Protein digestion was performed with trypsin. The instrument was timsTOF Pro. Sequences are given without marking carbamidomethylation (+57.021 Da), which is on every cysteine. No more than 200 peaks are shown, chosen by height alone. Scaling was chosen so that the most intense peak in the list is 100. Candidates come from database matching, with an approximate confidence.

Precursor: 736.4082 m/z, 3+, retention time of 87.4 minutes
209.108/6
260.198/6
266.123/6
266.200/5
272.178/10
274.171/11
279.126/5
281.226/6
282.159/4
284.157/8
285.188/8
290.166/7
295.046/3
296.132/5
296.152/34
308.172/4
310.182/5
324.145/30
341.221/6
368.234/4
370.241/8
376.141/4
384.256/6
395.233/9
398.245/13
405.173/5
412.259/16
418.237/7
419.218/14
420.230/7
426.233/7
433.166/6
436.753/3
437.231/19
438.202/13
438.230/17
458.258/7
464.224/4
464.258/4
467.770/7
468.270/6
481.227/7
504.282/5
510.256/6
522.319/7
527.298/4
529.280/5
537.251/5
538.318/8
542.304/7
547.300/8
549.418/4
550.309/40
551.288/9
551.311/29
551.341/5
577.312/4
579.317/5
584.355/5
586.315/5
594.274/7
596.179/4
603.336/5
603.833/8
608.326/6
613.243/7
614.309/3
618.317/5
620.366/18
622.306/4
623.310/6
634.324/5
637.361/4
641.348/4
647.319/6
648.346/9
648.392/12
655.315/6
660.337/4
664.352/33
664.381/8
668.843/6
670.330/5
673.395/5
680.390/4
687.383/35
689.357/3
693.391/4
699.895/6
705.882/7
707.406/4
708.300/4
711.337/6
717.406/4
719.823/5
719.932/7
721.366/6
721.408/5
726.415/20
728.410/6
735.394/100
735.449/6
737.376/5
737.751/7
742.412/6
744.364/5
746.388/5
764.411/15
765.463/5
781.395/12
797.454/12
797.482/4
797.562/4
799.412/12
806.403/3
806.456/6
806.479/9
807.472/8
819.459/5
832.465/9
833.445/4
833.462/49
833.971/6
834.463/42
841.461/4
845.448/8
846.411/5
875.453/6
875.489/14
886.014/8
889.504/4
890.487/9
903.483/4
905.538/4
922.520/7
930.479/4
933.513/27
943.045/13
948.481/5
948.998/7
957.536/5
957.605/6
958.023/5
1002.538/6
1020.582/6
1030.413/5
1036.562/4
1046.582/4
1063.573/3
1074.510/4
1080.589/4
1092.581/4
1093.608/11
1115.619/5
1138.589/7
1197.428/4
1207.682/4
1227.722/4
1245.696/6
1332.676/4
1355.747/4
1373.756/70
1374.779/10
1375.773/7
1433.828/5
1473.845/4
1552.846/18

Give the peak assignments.
- 542.304: y4
- 726.415: y6 +AL
- 797.454: y7 +A
- 467.770: y8²⁺ +H
- 1092.581: y10 +GT
- 603.336: y11²⁺ +I
- 1373.756: y13 +PA
- 687.383: y13²⁺
- 886.014: y17²⁺
- 324.145: b2 +HW
- 437.231: b3 +I
- 550.309: b4 +L
- 664.352: b5 +N
- 1002.538: b9
- 1115.619: b10 +I
- 637.361: b12²⁺ +GT
- 705.882: b13²⁺ +H
- 1552.846: b15 +AA
- 833.462: b16²⁺ +L
- 957.536: b18²⁺ +TF
- 1355.747: y13-H2O
- 728.410: y14-NH3²⁺
- 419.218: b3-H2O
- 647.319: b5-NH3
- 875.489: b17-NH3²⁺
- 948.998: b18-NH3²⁺
- 296.152: a2
- 522.319: a4
- 341.221: internal-ILN
- 527.298: internal-WILN
- 577.312: internal-PAIGTH
- 468.270: y8²⁺ M+1
- 551.311: b4 M+1
- 833.971: b16²⁺ M+1

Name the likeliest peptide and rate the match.
HWILNAVPAIGTHAALTFFK (almost certain)

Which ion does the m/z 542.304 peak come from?
The peak at m/z 542.304 is the ion y4, which here means the last 4 residues (TFFK), charge 1+.